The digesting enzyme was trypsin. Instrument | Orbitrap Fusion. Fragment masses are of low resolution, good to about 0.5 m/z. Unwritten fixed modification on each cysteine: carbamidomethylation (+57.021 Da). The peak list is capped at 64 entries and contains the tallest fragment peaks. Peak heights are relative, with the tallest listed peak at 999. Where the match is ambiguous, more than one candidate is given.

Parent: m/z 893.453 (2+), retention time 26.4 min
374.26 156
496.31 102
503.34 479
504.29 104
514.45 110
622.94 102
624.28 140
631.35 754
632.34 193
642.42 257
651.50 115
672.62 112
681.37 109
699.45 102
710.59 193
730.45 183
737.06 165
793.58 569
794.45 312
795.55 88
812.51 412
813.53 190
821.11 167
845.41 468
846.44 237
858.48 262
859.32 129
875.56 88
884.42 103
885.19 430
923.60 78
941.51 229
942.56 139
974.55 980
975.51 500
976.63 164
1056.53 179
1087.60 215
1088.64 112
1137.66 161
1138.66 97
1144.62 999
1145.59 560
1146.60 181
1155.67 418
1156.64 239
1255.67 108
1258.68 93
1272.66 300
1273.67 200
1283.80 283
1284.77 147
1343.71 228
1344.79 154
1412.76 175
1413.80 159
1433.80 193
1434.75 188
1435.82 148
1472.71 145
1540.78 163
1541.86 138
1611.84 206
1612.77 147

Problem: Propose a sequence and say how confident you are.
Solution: {"TVIEAQGIEDVQEQAR": "99%"}

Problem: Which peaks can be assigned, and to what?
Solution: 1144.62 y10; 974.55 y8; 631.35 y5; 793.58 y14^2; 1145.59 y10+i; 975.51 y8+i; 503.34 y4; 845.41 y7; 1155.67 b11; 812.51 b8; 1272.66 y11; 1283.80 b12; 642.42 b6; 1156.64 b11+i; 846.44 y7+i; 941.51 b9; 1343.71 y12; 1087.60 y9; 1611.84 b15; 1273.67 y11+i; 632.34 y5+i; 813.53 b8+i; 730.45 y6; 1056.53 b10; 1412.76 b13; 737.06 y13^2; 1540.78 b14; 1137.66 b11-18; 1413.80 b13+i; 374.26 y3; 1344.79 y12+i; 1284.77 b12+i; 1612.77 b15+i; 1472.71 y13; 942.56 b9+i; 1541.86 b14+i; 672.62 y12^2; 1088.64 y9+i; 514.45 b5; 681.37 b7-18; 1255.67 y11-17 or a12; 504.29 y4+i; 884.42 p-18^2; 496.31 b5-18; 699.45 b7; 923.60 b9-18

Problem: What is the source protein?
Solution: Glutamine synthetase III (B2M23_05635, A0AAC9W2J9), residues 650 to 665; it is shared, with other genes numbering 1.

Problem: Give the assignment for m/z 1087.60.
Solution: m/z 1087.60 = y9; the last 9 residues (IEDVQEQAR), charge 1+.